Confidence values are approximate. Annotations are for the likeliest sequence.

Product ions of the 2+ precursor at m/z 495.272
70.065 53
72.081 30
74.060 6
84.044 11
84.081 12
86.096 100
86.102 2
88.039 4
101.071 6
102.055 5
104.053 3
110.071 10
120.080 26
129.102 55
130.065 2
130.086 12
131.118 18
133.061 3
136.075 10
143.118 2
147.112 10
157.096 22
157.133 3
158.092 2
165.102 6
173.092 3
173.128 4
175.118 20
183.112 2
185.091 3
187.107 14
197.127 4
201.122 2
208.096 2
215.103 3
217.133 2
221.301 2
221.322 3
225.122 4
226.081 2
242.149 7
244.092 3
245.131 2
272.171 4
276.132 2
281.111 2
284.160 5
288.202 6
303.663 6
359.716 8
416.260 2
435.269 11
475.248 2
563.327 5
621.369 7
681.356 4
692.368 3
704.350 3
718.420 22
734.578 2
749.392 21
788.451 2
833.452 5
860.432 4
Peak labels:
- 175.118: y(1)
- 288.202: y(2)
- 435.269: y(3)
- 621.369: y(4)
- 718.420: y(5)
- 359.716: y(5)++
- 833.452: y(6)
- 157.096: b(2)
- 158.092: y(1)-NH3
- 129.102: a(2)
- 187.107: int(VD-CO)
- 215.103: int(VD)
- 284.160: int(PK[+58.0055])
- 70.065: P immonium
- 72.081: V immonium
- 86.096: L/I immonium
- 88.039: D immonium
- 120.080: F immonium
Ranking: {"GVDPK[+58.0055]FLR": "likely, 75%", "another sequence or form": "long shot, 25%"}
Precursor neutral mass: 988.529 Da

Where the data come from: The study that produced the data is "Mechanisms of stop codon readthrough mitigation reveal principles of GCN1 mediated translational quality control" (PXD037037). The study covers Caenorhabditis elegans and Homo sapiens. The sample was digested using trypsin. MS/MS on Q Exactive HF, fragmentation by HCD.